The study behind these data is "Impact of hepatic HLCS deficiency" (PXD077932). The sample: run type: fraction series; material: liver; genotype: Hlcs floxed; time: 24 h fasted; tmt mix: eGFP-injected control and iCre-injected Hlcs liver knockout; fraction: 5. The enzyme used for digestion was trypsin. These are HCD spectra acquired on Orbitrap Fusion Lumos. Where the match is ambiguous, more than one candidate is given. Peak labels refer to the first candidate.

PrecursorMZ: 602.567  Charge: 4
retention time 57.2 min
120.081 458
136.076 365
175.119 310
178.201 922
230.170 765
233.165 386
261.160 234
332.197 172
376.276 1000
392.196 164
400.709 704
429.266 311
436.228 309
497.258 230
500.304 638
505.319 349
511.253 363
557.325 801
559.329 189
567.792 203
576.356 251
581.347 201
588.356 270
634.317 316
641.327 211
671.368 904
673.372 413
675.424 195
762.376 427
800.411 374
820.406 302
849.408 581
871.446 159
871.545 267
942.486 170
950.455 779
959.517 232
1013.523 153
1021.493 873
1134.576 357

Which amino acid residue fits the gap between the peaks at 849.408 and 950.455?
Delta = 101.047; match: threonine (T) (residue mass 101.048).

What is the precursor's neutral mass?
Applying (m/z − 1.00728) × 4 yields 2406.239 Da.

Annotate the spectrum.
y1 = 175.119 | y4 = 497.258 | y5 = 634.317 | y7 = 762.376 | y8 = 849.408 | y9 = 950.455 | y10 = 1021.493 | y10(2+) = 511.253 | y11 = 1134.576 | y11(2+) = 567.792 | y12(2+) = 641.327 | b3 = 429.266 | b4 = 500.304 | b5 = 557.325 | b6 = 671.368 | b7 = 800.411 | b8 = 871.446 | b9 = 942.486 | b10 = 1013.523 | LF-CO internal = 233.165 | LF internal = 261.160 | ALF internal = 332.197 | imm F = 120.081 | tag ion = 230.170

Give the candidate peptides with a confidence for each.
1. (+229.16)-AAGAGNEAAALFLATSGAHANHR (confidence 0.99)

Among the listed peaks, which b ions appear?
b3, b4, b5, b6, b7, b8, b9 and b10.

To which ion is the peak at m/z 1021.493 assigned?
Ion: y10. m/z: 1021.493. Corresponds to the last 10 residues (ATSGAHANHR), charge 1+.

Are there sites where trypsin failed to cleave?
No.